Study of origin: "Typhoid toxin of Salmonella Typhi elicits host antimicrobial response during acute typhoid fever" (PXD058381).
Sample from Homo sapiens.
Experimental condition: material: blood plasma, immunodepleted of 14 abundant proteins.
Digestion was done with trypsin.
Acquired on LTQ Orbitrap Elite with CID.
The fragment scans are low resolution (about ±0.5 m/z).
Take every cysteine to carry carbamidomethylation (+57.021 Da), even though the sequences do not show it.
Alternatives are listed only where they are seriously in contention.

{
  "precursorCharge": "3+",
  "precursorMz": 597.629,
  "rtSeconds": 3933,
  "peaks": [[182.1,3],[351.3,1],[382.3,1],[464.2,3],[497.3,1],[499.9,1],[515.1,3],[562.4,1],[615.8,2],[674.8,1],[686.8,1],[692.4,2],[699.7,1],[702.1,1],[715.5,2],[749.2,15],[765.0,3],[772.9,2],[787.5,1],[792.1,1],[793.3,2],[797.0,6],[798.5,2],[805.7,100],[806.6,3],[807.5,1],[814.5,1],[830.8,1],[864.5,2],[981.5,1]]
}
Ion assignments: 182.1 [y1+] | 464.2 [y8++] | 515.1 [y9++] | 749.2 [b13++] | 765.0 [y13++] | 798.5 [y7+] | 805.7 [b14++]
Leading candidate: YVSHFETEGPHVLLY, probability 99%
Mods: none
Formula: C85H119N19O24
Share of listed intensity explained: 77%
Measured neutral mass: 1789.865 Da
Peptide ends: one end was not made by the enzyme